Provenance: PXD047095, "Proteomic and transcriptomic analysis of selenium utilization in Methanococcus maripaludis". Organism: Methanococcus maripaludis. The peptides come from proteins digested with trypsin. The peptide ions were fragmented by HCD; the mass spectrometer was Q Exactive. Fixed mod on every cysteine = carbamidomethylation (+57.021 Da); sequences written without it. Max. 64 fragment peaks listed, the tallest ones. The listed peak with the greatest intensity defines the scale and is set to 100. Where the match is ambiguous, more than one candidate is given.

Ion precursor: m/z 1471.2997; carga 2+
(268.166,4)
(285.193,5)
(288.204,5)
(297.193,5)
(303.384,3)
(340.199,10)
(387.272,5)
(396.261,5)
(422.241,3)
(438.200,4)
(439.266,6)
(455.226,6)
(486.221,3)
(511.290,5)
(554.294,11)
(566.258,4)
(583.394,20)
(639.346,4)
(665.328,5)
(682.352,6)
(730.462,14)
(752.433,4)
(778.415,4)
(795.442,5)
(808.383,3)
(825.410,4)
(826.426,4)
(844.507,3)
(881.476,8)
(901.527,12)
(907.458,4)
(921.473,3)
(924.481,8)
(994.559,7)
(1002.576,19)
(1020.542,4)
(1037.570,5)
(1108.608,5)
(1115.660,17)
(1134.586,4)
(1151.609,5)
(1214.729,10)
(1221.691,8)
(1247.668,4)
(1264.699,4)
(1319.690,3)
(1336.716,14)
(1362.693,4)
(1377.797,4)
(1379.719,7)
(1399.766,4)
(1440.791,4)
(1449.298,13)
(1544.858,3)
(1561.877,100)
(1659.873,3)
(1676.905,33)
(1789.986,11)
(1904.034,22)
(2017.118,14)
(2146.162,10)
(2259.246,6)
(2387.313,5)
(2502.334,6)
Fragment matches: b3 at 268.166; y2 at 288.204; int(PAK[+43.0058]) at 340.199; y3 at 387.272; b4-NH3 at 422.241; b4 at 439.266; int(PAK[+43.0058]D) at 455.226; int(DQLE) at 486.221; b5 at 554.294; y5 at 583.394; b6-NH3 at 665.328; b6 at 682.352; y6 at 730.462; b7-NH3 at 778.415; b7 at 795.442; y7 at 844.507; y8 at 901.527; b8-NH3 at 907.458; b8 at 924.481; y9 at 1002.576; b9-NH3 at 1020.542; b9 at 1037.570; y10 at 1115.660; b10-H2O at 1134.586; y11 at 1214.729; b11-H2O at 1247.668; b12-H2O at 1362.693; y12 at 1377.797; y14-NH3 at 1544.858; y14 at 1561.877; y15-NH3 at 1659.873; y15 at 1676.905; y16 at 1789.986
Sequence: VPAK[+43.0058]DQLELDIDPSYVITGNFPVVIR
ID confidence: probable, 90%
PTMs: carbamylation on K4 | Error: +8.6 ppm | Explained intensity: 64% | Bonds covered: 20 of 25 | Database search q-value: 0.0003 | Source protein: 5-formaminoimidazole-4-carboxamide-1-(beta)-D-ribofuranosyl 5'-monophosphate synthetase (purP, Q6LXH8) | Residues: 239-264 | Protein's organism: Methanococcus maripaludis